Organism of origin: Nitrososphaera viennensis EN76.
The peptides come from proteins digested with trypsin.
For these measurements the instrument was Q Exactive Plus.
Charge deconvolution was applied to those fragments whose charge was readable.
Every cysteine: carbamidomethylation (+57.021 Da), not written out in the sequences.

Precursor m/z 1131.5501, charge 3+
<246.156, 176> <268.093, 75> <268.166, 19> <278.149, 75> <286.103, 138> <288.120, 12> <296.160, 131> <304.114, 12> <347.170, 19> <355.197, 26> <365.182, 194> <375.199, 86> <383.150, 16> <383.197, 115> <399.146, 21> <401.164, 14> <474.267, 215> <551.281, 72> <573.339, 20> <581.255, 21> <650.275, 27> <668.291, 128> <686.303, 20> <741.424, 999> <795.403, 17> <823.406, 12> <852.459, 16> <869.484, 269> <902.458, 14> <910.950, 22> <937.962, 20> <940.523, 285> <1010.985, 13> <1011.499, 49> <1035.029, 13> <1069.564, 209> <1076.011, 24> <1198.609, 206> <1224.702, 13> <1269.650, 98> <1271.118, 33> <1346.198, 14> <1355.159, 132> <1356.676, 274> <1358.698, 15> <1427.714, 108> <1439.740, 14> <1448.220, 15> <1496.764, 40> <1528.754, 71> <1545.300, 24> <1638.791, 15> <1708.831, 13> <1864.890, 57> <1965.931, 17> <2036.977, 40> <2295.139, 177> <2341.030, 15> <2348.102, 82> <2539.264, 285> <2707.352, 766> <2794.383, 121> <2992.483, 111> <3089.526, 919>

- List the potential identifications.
  [Acetyl]-SSSPPTSPAPFPERQQQTASAEEAQPAVVEAR
Reliability: 99%
Also possible: none close

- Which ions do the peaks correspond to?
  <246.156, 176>[y2] <268.093, 75>[unknown] <268.166, 19>[int. PAV] <278.149, 75>[int. PPT-H2O] <286.103, 138>[b3-H2O] <288.120, 12>[int. SAE] <296.160, 131>[int. PPT] <304.114, 12>[b3] <347.170, 19>[unknown] <355.197, 26>[unknown] <365.182, 194>[unknown] <375.199, 86>[y3] <383.150, 16>[unknown] <383.197, 115>[int. SPPT] <399.146, 21>[unknown] <401.164, 14>[b4] <474.267, 215>[y4] <551.281, 72>[int. PPTSPA] <573.339, 20>[y5] <581.255, 21>[b6-H2O] <650.275, 27>[unknown] <668.291, 128>[b7-H2O] <686.303, 20>[b7] <741.424, 999>[y7] <795.403, 17>[unknown] <823.406, 12>[unknown] <852.459, 16>[y8-NH3] <869.484, 269>[y8] <902.458, 14>[unknown] <910.950, 22>[unknown] <937.962, 20>[unknown] <940.523, 285>[y9] <1010.985, 13>[unknown] <1011.499, 49>[unknown] <1035.029, 13>[y19++] <1069.564, 209>[y10] <1076.011, 24>[unknown] <1198.609, 206>[y11] <1224.702, 13>[unknown] <1269.650, 98>[y12] <1271.118, 33>[unknown] <1346.198, 14>[unknown] <1355.159, 132>[unknown] <1356.676, 274>[y13] <1358.698, 15>[unknown] <1427.714, 108>[y14] <1439.740, 14>[unknown] <1448.220, 15>[y27++] <1496.764, 40>[unknown] <1528.754, 71>[y15] <1545.300, 24>[unknown] <1638.791, 15>[unknown] <1708.831, 13>[unknown] <1864.890, 57>[b17] <1965.931, 17>[b18] <2036.977, 40>[b19] <2295.139, 177>[y21] <2341.030, 15>[unknown] <2348.102, 82>[unknown] <2539.264, 285>[y23] <2707.352, 766>[y25] <2794.383, 121>[y26] <2992.483, 111>[y28] <3089.526, 919>[y29]

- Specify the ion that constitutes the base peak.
  The ion y7 accounts for m/z 741.424: the last 7 residues (PAVVEAR), charge 1+.